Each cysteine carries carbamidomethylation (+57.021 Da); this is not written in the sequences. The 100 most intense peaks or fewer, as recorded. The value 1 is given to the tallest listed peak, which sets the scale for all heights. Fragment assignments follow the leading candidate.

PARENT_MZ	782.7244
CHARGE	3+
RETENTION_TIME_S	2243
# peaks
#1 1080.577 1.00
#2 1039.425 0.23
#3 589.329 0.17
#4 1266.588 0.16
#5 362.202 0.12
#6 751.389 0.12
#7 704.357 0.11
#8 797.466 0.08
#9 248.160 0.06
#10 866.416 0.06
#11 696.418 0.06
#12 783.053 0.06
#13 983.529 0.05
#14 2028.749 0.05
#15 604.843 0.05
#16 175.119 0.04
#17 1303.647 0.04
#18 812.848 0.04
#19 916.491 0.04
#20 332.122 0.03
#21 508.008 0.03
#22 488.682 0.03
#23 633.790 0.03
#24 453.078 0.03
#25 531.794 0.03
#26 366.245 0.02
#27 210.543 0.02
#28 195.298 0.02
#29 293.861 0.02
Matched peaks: 175.119 y1, 531.794 y10-H2O++, 604.843 y11++, 696.418 y6, 797.466 y7, 983.529 y9, 1039.425 b8, 1080.577 y10, 1266.588 b10
Top candidate: VWDDHDRDVKPGETGHLLTR (90%)
Backbone bonds with an ion: 7 of 19 | Neutral mass: 2345.151 Da | Residues the ladder does not order: V1-D8, G12-E13, G15-T19

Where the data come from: Conditions of this sample: organism: Bacillus sp. The digesting enzyme was trypsin.